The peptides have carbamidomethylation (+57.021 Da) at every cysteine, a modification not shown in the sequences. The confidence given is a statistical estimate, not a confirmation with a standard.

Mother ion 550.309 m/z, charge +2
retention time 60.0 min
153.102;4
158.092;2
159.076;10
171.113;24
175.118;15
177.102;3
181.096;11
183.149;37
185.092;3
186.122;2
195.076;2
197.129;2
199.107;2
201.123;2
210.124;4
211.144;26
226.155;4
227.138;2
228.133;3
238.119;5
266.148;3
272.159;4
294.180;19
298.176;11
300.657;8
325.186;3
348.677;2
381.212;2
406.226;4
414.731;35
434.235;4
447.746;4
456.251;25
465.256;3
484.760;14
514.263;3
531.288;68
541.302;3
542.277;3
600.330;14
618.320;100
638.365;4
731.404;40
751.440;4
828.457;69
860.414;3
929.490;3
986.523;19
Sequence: IGTPLSPSATR 0.99
Modified residues: none
Molecular formula: C47H82N14O16
Calculated monoisotopic mass: 1098.6033 Da
Intensity explained: 86%
Bonds covered: 8 of 10
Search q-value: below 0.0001
From protein: Formate-dependent phosphoribosylglycinamide formyltransferase (purT, Q9HXP3)
Residues: 4-14
Taxon: Pseudomonas aeruginosa
Observed mass: 1098.603 Da
Peaks accounted for:
ion	m/z
y1	175.118
y4	434.235
y5	531.288
y5²⁺	266.148
y6	618.320
y7	731.404
y8	828.457
y8²⁺	414.731
y9²⁺	465.256
y10	986.523
b2	171.113
b3	272.159
y1-NH3	158.092
y5-NH3	514.263
y6-H2O²⁺	300.657
y9-H2O²⁺	456.251
y10-H2O²⁺	484.760
b2-H2O	153.102
prec-H2O²⁺	541.302
int(GT)	159.076
int(TP-H2O)	181.096
int(PL-CO)	183.149
int(SP)	185.092
int(TP)	199.107
int(LS)	201.123
int(PL)	211.144
int(PLS)	298.176

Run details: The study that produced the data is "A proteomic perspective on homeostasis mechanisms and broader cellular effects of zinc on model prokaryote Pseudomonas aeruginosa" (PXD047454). Material from Pseudomonas aeruginosa PAO1 was analysed. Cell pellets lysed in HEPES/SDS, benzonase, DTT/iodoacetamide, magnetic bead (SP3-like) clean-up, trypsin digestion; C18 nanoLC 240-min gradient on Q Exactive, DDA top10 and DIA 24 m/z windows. Sample conditions: material: cells; medium: M9 minimal medium; time: 16 h (mid-log phase). Digestion was done with trypsin. Instrument | Q Exactive.